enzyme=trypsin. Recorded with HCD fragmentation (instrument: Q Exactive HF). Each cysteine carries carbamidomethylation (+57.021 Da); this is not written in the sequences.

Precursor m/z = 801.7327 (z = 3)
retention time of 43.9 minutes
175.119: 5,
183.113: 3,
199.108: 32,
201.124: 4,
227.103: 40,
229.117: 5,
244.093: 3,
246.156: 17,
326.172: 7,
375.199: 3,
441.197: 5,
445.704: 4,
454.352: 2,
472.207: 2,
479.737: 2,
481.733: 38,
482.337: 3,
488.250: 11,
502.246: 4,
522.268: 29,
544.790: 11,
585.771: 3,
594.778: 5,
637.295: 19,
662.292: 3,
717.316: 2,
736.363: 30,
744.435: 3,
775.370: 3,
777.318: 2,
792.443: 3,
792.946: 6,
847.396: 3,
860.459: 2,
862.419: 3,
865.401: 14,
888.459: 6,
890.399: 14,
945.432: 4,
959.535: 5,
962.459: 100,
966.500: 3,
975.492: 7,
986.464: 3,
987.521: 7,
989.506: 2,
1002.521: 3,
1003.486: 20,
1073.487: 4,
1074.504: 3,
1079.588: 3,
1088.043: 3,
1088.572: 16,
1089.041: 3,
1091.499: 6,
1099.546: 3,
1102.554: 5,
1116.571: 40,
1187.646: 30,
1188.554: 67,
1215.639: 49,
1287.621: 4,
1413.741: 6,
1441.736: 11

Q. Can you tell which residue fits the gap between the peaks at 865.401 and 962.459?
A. A gap of 97.058 fits proline (P), residue mass 97.053.

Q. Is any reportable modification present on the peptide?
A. No modification to report.

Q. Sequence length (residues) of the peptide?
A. 20 residues long.

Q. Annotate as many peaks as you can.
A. 175.119 y1, 246.156 y2, 375.199 y3, 522.268 y4, 637.295 y5, 736.363 y6, 865.401 y7, 962.459 y8, 481.733 y8++, 1091.499 y9, 1188.554 y10, 594.778 y10++, 1287.621 y11, 966.500 y16++, 1088.043 y18++, 229.117 b2, 472.207 b4, 890.399 b7, 445.704 b7++, 1003.486 b8, 502.246 b8++, 1116.571 b9, 1215.639 b10, 1441.736 b12, 847.396 y7-H2O, 945.432 y8-NH3, 1073.487 y9-H2O, 585.771 y10-H2O++, 986.464 b8-NH3, 1099.546 b9-NH3, 201.124 a2, 975.492 a8, 1088.572 a9, 1187.646 a10, 1413.741 a12, 199.108 internal PE-CO, 227.103 internal PE, 244.093 internal NE, 326.172 internal VPE, 441.197 internal PEVD

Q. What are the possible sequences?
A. LDNEFDRLLVPEPEVDFEAR
Assignment confidence: 0.98

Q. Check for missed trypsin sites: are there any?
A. Count: 1. Location: after R7.

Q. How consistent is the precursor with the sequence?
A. The deviation from the calculated m/z of 801.7324 is +0.4 ppm.